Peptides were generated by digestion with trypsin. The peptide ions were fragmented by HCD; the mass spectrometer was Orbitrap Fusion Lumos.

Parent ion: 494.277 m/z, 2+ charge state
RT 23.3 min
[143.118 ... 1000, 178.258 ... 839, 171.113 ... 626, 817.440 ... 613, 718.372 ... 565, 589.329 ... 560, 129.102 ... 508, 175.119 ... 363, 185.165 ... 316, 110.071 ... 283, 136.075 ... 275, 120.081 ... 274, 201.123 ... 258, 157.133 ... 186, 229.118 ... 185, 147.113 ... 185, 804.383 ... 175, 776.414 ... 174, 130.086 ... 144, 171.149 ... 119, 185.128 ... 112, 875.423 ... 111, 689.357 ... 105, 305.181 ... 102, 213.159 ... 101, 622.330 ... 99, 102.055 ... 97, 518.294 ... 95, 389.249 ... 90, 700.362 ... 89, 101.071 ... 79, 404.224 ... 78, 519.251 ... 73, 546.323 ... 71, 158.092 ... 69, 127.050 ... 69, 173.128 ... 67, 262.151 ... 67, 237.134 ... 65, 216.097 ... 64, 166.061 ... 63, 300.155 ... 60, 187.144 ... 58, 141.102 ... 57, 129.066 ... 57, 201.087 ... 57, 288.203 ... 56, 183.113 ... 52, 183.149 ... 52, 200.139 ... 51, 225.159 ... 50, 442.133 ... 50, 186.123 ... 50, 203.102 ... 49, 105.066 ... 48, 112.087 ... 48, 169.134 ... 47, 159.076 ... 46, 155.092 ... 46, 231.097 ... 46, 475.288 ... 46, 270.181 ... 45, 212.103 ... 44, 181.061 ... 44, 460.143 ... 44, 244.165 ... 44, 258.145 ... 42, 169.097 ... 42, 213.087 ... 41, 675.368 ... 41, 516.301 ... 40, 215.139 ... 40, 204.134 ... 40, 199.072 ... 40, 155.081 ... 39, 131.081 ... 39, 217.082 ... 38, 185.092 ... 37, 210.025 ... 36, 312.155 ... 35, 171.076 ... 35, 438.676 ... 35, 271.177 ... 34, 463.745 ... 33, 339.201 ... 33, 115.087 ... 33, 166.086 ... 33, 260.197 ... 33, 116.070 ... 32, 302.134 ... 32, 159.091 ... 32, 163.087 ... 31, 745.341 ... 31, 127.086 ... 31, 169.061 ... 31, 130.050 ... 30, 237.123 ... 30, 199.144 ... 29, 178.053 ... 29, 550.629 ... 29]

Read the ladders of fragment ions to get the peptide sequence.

Precursor (2+) at m/z 494.277: neutral mass 986.539 Da.

From the C-terminus, the y series, with water plus one proton (19.018) as its origin:
y1 175.119: +156.101 = R
y2 288.203: +113.084 = L/I
y3 389.249: +101.046 = T
y4 518.294: +129.045 = E
y5 589.329: +71.035 = A
y6 718.372: +129.043 = E
y7 817.440: +99.068 = V
Step from the final y ion to the whole peptide (MH+): 170.11 = maybe A + V, or G + L/I; order not shown

Reading from the N-terminal end, the b series starts at a proton (1.007):
b2 171.113: +170.106 = maybe A + V, or G + L/I; order not shown
b3 270.181: +99.068 = V

From these steps alone: {170.106}VEAETLR. Each L may be isoleucine.

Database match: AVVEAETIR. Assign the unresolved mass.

170.106 = AV (calculated 170.106)
Its calculated mass is 986.540 Da, and the precursor gives 986.539.

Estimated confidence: 99%
Peaks accounted for:
175.119 y1
288.203 y2
389.249 y3
518.294 y4
589.329 y5
718.372 y6
817.440 y7
171.113 b2
270.181 b3
158.092 y1-17
271.177 y2-17
143.118 a2
302.134 int. AET
102.055 immonium E
112.087 immonium R-17
Probably co-isolated: IADGLDAASR, 2+, precursor 494.76. Ions: b2 185.128, y2 262.151, b3 300.155, y4 404.224, y5 519.251, y7 689.357, y8 804.383, y9 875.423